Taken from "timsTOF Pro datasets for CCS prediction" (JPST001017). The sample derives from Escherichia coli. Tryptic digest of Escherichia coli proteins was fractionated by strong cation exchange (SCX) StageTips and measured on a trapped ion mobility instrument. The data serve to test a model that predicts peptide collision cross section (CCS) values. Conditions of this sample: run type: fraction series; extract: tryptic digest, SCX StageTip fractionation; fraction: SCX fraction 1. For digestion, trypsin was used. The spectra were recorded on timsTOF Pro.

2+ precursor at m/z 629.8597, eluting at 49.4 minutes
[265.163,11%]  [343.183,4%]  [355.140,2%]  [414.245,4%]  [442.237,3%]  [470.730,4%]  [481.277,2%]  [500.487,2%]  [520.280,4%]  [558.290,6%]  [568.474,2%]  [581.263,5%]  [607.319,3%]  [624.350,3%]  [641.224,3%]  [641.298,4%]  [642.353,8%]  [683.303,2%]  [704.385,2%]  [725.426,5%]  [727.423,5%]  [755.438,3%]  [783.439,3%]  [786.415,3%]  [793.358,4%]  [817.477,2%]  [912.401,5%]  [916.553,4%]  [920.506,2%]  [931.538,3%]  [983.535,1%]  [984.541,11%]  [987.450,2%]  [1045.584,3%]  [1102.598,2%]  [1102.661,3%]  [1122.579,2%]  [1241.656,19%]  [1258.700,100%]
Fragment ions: 704.385 y6; 817.477 y7; 916.553 y8; 1045.584 y9; 1102.598 y10; 442.237 b4; 642.353 b6; 755.438 b7; 983.535 b9; 624.350 b6-H2O; 414.245 a4; 1258.700 precursor
Peptide call: RGEVISIVETR (90%)
Mods: none | Molecular formula: C53H95N17O18 | Precursor mass error: +0.6 ppm | Share of listed intensity explained: 53% | Bonds covered: 8 of 10 | Precursor neutral mass: 1257.705 Da